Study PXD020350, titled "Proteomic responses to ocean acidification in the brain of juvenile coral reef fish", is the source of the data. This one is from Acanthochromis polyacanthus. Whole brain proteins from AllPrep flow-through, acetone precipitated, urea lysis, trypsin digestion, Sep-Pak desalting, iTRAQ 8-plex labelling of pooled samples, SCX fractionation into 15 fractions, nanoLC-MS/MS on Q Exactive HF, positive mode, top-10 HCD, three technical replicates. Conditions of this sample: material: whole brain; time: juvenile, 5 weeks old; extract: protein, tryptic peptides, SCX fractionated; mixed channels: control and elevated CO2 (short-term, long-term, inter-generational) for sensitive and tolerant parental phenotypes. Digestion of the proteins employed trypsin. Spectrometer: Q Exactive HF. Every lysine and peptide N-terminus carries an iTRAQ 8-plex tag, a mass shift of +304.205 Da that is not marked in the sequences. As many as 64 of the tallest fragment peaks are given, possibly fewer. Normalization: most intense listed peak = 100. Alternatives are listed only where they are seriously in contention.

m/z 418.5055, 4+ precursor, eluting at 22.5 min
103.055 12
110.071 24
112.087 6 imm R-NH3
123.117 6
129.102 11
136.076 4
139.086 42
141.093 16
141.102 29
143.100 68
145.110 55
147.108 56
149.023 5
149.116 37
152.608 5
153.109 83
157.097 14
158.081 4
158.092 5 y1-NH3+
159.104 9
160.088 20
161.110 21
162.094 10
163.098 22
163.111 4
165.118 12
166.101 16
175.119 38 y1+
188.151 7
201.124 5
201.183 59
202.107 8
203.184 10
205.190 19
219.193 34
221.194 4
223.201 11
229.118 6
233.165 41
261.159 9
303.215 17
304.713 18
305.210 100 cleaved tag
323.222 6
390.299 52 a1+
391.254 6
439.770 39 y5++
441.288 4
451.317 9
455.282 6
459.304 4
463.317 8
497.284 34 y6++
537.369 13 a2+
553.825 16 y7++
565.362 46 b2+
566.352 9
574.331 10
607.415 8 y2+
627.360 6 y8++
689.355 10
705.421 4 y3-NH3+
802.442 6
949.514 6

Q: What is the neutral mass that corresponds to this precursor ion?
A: 1669.993 Da, from (m/z − 1.00728) × 4.

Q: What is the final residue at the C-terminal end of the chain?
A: Arginine, R.

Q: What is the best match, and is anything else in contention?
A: IFLDGVDKR (secure)

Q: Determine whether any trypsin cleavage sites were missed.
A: Uncut after K8; total 1.

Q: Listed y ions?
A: y1, y2, y5, y6, y7 and y8.

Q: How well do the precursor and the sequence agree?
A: Calc. m/z 418.5067, error -2.8 ppm.